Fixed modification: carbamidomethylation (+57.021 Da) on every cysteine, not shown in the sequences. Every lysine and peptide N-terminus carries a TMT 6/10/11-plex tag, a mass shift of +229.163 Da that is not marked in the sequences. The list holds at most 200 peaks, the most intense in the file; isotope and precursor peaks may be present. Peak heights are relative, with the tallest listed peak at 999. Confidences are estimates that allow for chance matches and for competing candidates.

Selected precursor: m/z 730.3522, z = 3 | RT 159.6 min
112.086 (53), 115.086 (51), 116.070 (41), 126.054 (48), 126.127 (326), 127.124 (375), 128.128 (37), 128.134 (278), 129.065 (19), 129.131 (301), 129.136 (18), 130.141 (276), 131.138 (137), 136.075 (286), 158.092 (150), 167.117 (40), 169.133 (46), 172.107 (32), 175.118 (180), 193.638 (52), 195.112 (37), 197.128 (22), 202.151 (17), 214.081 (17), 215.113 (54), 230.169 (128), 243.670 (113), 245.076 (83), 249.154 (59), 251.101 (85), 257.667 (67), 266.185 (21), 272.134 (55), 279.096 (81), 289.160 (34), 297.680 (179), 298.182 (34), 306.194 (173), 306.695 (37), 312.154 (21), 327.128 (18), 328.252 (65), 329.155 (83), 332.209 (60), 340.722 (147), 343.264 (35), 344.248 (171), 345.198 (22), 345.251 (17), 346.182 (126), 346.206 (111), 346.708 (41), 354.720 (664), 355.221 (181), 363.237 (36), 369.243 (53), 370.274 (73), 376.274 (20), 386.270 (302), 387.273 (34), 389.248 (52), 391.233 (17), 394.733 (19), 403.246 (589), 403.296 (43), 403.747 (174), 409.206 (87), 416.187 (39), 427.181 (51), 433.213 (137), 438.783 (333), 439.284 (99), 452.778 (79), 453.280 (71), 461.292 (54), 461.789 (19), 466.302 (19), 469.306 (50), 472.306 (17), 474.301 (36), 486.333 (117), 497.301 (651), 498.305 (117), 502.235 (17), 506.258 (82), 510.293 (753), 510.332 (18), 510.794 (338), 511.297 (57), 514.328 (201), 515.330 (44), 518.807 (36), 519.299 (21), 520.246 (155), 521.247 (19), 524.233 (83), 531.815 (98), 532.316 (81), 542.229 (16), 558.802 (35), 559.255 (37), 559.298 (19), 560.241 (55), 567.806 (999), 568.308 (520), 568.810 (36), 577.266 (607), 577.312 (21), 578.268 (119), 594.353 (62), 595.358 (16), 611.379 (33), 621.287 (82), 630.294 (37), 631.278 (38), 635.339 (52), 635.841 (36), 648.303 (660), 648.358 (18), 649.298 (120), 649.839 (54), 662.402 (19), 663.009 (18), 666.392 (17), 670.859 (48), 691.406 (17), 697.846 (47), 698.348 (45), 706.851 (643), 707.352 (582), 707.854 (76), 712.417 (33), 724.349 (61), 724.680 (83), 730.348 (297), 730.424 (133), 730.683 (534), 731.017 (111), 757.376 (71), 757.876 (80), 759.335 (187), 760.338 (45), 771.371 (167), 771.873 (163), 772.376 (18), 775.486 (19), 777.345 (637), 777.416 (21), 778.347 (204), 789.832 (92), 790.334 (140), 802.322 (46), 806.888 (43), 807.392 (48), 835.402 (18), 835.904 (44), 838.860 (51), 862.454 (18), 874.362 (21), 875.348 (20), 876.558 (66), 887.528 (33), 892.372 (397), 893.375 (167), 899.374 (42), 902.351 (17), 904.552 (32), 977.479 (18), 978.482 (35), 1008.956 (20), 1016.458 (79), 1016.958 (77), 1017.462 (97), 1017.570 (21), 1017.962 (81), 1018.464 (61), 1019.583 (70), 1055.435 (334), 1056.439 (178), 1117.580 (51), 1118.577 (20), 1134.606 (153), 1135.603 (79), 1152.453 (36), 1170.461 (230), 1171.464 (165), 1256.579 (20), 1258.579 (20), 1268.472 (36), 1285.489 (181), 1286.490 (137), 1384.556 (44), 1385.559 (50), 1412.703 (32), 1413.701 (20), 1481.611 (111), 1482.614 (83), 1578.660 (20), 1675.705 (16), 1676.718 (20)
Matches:
* RQPPPVDDYDEAGSSGGGR, probability 0.99
PTMs: only the fixed ones; Chemical formula: C88[13C]4H142N27[15N]O34; Share of listed intensity explained: 85%; Cleavages seen: 17 of 18; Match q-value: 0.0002; Protein match: SAM domain-containing protein (CHLRE_01g004550v5, A0A2K3E531); Location: 593-611; Organism: Chlamydomonas reinhardtii; Observed mass: 2188.035 Da; Order taken from the database: none
Labelled peaks: immonium R-NH3 (112.086); tag reporter (126.127); tag reporter (127.124); tag reporter (128.128); tag reporter (128.134); AG internal (129.065); tag reporter (129.131); tag reporter (129.136); tag reporter (130.141); tag reporter (131.138); immonium Y (136.075); y1-NH3 (158.092); PP-CO internal (167.117); PV-CO internal (169.133); y1 (175.118); b1(2+) (193.638); PP internal (195.112); PV internal (197.128); y2-NH3 (215.113); whole tag (230.169); DE internal (245.076); b2-NH3(2+) (249.154); DY-CO internal (251.101); b2(2+) (257.667); y3-NH3 (272.134); DY internal (279.096); y3 (289.160); b3-NH3(2+) (297.680); b3-NH3(2+)+i (298.182); b3(2+) (306.194); b3(2+)+i (306.695); PVD internal (312.154); y4-NH3 (329.155); y4 (346.182); b4-NH3(2+) (346.206); b4-NH3(2+)+i (346.708); b4(2+) (354.720); b4(2+)+i (355.221); b1 (386.270); b1+i (387.273); PPPV internal (391.233); b5-NH3(2+) (394.733); b5(2+) (403.246); b5(2+)+i (403.747); PPVD internal (409.206); y5-NH3 (416.187); PVDD internal (427.181); y5 (433.213); b6(2+) (452.778); b6(2+)+i (453.280); a2 (486.333); b2-NH3 (497.301); b2-NH3+i (498.305); y6-H2O (502.235); PPPVD internal (506.258); b7(2+) (510.293); b7(2+)+i (510.794); b7(2+)+2i (511.297); b2 (514.328); b2+i (515.330); y6 (520.246); y6+i (521.247); PPVDD internal (524.233); b8-H2O(2+) (558.802); y7-H2O (559.255); b8-H2O(2+)+i (559.298); y7-NH3 (560.241); b8(2+) (567.806); b8(2+)+i (568.308); b8(2+)+2i (568.810); y7 (577.266); y7+i (578.268); b3-NH3 (594.353); b3-NH3+i (595.358); b3 (611.379); PPPVDD internal (621.287); y8-H2O (630.294); y8-NH3 (631.278); y8 (648.303); b4-NH3 (691.406); b10-H2O(2+) (697.846); b10-H2O(2+)+i (698.348); b10(2+) (706.851); b10(2+)+i (707.352); b10(2+)+2i (707.854); parent-H2O(3+) (724.349); parent-H2O(3+)+i (724.680); parent(3+) (730.348); parent(3+)+i (730.683); parent(3+)+2i (731.017); y9-H2O (759.335); y9-H2O+i (760.338); b11(2+) (771.371); b11(2+)+i (771.873); b11(2+)+2i (772.376); y9 (777.345); y9+i (778.347); y16(2+) (789.832); y16(2+)+i (790.334); b12(2+) (806.888); b12(2+)+i (807.392); b13(2+) (835.402); y10-H2O (874.362); y10-NH3 (875.348); a6 (876.558); b6-NH3 (887.528); y10 (892.372); y10+i (893.375); b6 (904.552); b7 (1019.583); y11 (1055.435); y11+i (1056.439); b8-NH3 (1117.580); b8-NH3+i (1118.577); b8 (1134.606); b8+i (1135.603); y12-H2O (1152.453); y12 (1170.461); y12+i (1171.464); y13-NH3 (1268.472); y13 (1285.489); y13+i (1286.490); y14 (1384.556); y14+i (1385.559); b10 (1412.703); b10+i (1413.701); y15 (1481.611); y15+i (1482.614); y16 (1578.660); y17 (1675.705); y17+i (1676.718)

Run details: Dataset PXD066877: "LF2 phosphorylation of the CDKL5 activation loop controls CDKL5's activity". Sample from Chlamydomonas reinhardtii. Experimental condition: method: TMT 6-plex, Q Exactive Plus. Digestion of the proteins employed trypsin. These are HCD spectra.